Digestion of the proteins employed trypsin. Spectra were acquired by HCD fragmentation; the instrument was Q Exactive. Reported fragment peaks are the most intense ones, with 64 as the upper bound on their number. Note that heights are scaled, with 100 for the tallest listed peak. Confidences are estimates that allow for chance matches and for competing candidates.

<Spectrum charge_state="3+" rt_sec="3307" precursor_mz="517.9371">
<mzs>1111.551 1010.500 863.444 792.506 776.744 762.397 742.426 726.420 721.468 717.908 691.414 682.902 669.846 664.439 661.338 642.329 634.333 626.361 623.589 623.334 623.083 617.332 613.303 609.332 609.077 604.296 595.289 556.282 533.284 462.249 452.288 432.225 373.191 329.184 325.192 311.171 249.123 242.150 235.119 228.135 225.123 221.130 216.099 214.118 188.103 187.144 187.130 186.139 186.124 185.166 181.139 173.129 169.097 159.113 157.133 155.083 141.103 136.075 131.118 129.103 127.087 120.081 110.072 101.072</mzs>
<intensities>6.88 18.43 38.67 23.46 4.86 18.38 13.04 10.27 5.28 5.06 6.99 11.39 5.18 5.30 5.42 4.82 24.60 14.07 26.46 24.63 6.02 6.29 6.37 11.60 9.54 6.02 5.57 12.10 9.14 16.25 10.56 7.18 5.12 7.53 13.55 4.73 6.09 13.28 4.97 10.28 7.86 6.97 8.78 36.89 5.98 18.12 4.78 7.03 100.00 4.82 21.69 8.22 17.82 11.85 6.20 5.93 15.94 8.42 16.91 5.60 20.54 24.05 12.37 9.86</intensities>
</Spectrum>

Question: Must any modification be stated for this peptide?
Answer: Yes, the peptide carries a heavy SILAC label on R14.

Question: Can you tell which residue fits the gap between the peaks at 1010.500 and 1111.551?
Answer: Gap 101.051: threonine (T), residue mass 101.048.

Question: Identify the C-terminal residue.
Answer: R (arginine).

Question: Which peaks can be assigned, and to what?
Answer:
181.139  y1
325.192  y3
462.249  y4
533.284  y5
634.333  y6
762.397  y7
863.444  y8
432.225  y8^2
1010.500  y9
1111.551  y10
556.282  y10^2
613.303  y11^2
669.846  y12^2
214.118  b2
221.130  y2-NH3
373.191  y7-NH3^2
604.296  y11-H2O^2
661.338  y12-NH3^2
186.124  a2
188.103  int NT-CO
216.099  int NT
228.135  int IN
249.123  int TF
311.171  int INT-H2O
329.184  int INT
101.072  immonium Q
110.072  immonium H
120.081  immonium F
187.130  a2 isotope

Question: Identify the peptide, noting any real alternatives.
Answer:
* NVINTFTQTAHSGR[+6.0201]: 99%

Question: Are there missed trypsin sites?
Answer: No missed cleavages.

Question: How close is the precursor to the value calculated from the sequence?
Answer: Expected m/z 517.9372; deviation -0.1 ppm.

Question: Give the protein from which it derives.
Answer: NADPH:adrenodoxin oxidoreductase, mitochondrial (FDXR, P22570), residues 91 to 104.

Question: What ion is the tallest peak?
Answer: m/z 186.124 represents a2, namely the first 2 residues (NV), charge 1+, minus CO.